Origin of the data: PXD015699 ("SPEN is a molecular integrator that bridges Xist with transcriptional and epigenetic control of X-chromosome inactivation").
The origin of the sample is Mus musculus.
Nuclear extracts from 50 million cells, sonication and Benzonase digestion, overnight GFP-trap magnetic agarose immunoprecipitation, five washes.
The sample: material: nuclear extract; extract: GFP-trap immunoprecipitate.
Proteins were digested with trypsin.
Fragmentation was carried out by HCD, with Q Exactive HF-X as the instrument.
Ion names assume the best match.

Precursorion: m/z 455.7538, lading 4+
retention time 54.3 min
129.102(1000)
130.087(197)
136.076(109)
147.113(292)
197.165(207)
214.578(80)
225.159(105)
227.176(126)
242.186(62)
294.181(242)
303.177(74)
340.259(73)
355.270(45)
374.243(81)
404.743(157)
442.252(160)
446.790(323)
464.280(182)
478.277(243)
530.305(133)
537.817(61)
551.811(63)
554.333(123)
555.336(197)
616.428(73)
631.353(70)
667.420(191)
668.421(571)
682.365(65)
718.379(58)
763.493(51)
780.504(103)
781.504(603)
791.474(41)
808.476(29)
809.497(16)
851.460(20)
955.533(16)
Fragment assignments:
ion	m/z
y2	303.177
b7^2	404.743
b8^2	478.277
y4	530.305
b9^2	551.811
y5	631.353
y6	718.379
b7	808.476
Potential peptides: {"RRPEVLGFFSTNLQR": "90%"}
Modifications: none
Theoretical neutral mass: 1818.9853 Da
Explained intensity: 13%
From protein: Integrator complex subunit 1 (Ints1, Q6P4S8)
Position in protein: 2081-2095
Observed mass: 1818.986 Da
Likely also present: KLILFFK [z=2] - y1 147.113, b2 242.186, y2 294.181, b3 355.270, y4 554.333, y5 667.420, y6 780.504